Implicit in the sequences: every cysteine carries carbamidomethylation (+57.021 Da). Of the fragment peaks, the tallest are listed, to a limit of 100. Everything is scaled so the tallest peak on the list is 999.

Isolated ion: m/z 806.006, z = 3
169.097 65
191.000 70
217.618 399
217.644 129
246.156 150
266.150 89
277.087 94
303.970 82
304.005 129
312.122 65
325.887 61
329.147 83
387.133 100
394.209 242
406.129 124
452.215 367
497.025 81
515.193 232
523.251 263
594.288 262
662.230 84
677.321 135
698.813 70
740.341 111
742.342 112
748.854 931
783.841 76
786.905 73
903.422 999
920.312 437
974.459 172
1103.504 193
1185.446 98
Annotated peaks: y_2 (246.156), y_6 (677.321), y_8 (903.422), y_8++ (452.215), y_9 (974.459), y_10 (1103.504), y_14++ (748.854), b_2 (277.087), b_3 (406.129), b_7 (920.312), b_10 (1185.446), y_14-NH3++ (740.341), PA internal (169.097), PPA internal (266.150), AQE internal (329.147), EPC internal (387.133), QPPA internal (394.209), PCEQ internal (515.193), PPAQE internal (523.251), PPAQEA internal (594.288)
Best match: M(+15.99)EEPCEQPPAQEAPESTQDAR - 90%
Elemental formula: C96H150N28O41S2
Intensity explained: 78%
Backbone bonds with an ion: 9 of 20
Protein: A-kinase anchoring protein 12 (AKAP12, A0A3Q1MSB2)
Protein positions: 330-350
Residues whose order the peaks leave open: M1-E2, P4-Q7, P8-A10, P14-E15, S16-D19, A20-R21

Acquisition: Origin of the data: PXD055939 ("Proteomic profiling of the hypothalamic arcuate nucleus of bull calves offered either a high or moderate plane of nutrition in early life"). Sample: Bos taurus. Recorded for this sample: material: hypothalamic arcuate nucleus. Proteins were subjected to digestion with trypsin. Mass spectrometer Q Exactive HF, fragmentation HCD.